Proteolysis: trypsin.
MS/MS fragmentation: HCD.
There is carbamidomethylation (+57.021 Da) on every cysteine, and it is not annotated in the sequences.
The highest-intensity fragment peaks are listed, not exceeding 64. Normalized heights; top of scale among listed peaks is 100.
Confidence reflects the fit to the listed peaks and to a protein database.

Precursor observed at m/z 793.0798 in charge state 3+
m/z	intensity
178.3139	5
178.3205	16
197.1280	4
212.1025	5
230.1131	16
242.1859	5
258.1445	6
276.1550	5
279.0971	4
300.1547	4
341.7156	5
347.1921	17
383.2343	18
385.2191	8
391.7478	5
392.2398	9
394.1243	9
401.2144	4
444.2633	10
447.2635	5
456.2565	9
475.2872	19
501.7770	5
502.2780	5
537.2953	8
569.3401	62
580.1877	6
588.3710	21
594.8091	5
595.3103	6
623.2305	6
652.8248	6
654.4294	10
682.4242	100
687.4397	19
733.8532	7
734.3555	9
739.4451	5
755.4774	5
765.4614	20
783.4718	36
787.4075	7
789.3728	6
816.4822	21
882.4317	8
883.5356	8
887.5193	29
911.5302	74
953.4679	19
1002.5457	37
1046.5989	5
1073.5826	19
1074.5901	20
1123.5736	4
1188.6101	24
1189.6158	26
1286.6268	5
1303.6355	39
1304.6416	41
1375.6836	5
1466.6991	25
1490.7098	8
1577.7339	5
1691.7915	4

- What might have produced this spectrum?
  RLDALLTQYDDADAEVLKAEK
ID confidence: 99%

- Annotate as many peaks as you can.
  276.1550 -> y2+; 347.1921 -> y3+; 475.2872 -> y4+; 588.3710 -> y5+; 687.4397 -> y6+; 816.4822 -> y7+; 887.5193 -> y8+; 444.2633 -> y8++; 1002.5457 -> y9+; 501.7770 -> y9++; 1073.5826 -> y10+; 537.2953 -> y10++; 1188.6101 -> y11+; 594.8091 -> y11++; 1303.6355 -> y12+; 1466.6991 -> y13+; 733.8532 -> y13++; 385.2191 -> b3+; 456.2565 -> b4+; 569.3401 -> b5+; 682.4242 -> b6+; 341.7156 -> b6++; 783.4718 -> b7+; 392.2398 -> b7++; 911.5302 -> b8+; 1074.5901 -> b9+; 1189.6158 -> b10+; 595.3103 -> b10++; 1304.6416 -> b11+; 652.8248 -> b11++; 1375.6836 -> b12+; 1490.7098 -> b13+; 258.1445 -> y2-H2O+; 1577.7339 -> y14-NH3+; 789.3728 -> y14-NH3++; 765.4614 -> b7-H2O+; 383.2343 -> b7-H2O++; 447.2635 -> b8-H2O++; 1286.6268 -> b11-H2O+; 654.4294 -> a6+; 755.4774 -> a7+; 883.5356 -> a8+; 1046.5989 -> a9+; 787.4075 -> precursor-NH3+++; 212.1025 -> int TQ-H2O; 230.1131 -> int TQ; 242.1859 -> int LK; 279.0971 -> int YD; 300.1547 -> int LDA; 394.1243 -> int YDD; 502.2780 -> y9++ M+1; 734.3555 -> y13++ M+1

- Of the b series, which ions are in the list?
  b3, b4, b5, b6, b7, b8, b9, b10, b11, b12 and b13.